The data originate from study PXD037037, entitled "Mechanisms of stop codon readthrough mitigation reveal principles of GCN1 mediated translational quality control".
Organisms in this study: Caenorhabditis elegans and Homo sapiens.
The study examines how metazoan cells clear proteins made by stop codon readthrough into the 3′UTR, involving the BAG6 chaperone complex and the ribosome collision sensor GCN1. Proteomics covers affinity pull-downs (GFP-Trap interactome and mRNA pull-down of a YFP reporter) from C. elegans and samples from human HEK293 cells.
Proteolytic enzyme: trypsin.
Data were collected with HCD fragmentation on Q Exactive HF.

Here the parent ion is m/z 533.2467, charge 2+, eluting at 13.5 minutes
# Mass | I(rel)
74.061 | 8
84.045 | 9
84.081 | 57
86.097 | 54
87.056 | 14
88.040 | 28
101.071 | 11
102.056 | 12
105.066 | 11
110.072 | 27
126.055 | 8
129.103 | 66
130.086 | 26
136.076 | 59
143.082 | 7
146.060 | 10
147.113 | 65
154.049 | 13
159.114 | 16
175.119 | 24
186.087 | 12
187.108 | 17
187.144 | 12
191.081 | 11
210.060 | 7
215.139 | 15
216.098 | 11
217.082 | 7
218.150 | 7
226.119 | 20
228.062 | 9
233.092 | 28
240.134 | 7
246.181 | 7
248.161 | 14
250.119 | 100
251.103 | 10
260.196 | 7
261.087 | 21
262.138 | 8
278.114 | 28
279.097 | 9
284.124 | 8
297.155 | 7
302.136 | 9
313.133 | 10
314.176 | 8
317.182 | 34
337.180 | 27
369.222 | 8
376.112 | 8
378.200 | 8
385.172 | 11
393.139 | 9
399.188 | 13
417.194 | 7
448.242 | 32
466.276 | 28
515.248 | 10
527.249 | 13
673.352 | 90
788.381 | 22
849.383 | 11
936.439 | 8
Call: NYDPQK(cm)DK
Estimated confidence: 0.75
Alternatives: n/a
Neutral mass: 1064.479 Da
Fragment matches: 250.119 (a2) | 673.352 (y5) | 129.103 (y1-H2O) | 147.113 (y1) | 136.076 (imm(Y)) | 84.081 (imm(K-NH3)) | 448.242 (y3) | 278.114 (b2) | 88.040 (imm(D)) | 337.180 (y5^2) | 130.086 (y1-NH3) | 788.381 (y6) | 261.087 (b2-NH3) | 87.056 (a1) | 527.249 (int. DPQK(cm)) | 101.071 (imm(Q)) | 84.045 (imm(Q-NH3)) | 393.139 (b3) | 262.138 (y2) | 376.112 (b3-NH3)